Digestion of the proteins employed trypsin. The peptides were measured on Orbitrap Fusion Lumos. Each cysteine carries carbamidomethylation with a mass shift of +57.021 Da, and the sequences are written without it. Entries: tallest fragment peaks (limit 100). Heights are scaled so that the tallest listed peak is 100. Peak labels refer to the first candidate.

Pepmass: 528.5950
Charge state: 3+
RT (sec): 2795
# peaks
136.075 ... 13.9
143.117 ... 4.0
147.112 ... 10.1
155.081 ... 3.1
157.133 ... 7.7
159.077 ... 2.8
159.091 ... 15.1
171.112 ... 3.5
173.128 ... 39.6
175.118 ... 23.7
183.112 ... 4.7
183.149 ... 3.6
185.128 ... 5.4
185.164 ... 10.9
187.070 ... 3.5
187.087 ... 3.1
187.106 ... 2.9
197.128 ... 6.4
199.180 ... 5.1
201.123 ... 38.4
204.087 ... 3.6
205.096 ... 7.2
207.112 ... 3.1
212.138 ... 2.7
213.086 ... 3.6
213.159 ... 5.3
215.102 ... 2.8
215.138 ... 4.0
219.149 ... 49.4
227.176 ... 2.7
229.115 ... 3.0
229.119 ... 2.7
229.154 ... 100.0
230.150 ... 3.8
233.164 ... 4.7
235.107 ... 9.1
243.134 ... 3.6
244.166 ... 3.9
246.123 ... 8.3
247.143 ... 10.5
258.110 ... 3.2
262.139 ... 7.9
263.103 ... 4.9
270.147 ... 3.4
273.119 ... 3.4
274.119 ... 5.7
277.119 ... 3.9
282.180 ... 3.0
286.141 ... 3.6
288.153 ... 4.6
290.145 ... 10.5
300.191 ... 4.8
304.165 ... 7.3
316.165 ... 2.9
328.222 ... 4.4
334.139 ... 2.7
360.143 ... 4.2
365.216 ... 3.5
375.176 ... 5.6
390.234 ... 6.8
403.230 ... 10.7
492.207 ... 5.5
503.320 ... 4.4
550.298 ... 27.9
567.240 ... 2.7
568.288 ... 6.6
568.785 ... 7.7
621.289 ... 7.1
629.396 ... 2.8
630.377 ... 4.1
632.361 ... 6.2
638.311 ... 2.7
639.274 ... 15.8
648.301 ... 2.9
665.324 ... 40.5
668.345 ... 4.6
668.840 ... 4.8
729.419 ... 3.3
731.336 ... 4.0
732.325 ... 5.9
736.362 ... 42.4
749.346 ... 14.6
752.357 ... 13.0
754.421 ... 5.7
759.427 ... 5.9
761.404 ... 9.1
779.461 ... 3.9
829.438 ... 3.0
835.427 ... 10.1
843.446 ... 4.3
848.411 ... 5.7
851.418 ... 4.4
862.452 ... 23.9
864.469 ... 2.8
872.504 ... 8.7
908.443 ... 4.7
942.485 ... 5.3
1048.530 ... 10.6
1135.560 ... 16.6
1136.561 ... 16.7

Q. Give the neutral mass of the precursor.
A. The expression (m/z − 1.00728) × 3 evaluates to 1582.763 Da.

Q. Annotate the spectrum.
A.
175.118: y1
212.138: b2-H2O
230.150: b2
273.119: y2-NH3
286.141: internal-VAD
290.145: y2
334.139: internal-ADF
375.176: b6 2+
403.230: y3
550.298: y4
621.289: b5
648.301: y5-NH3
665.324: y5
731.336: b6-H2O
732.325: b6-NH3
736.362: y6
749.346: b6
835.427: y7
848.411: b7

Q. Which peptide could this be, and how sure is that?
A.
- TKDFEQVADFIDR, 0.99
Likely interfering peptide: FGVLFSDDR [z=2] - b2 205.096, b3 304.165, y4 492.207, y5 639.274, y6 752.357, y8 908.443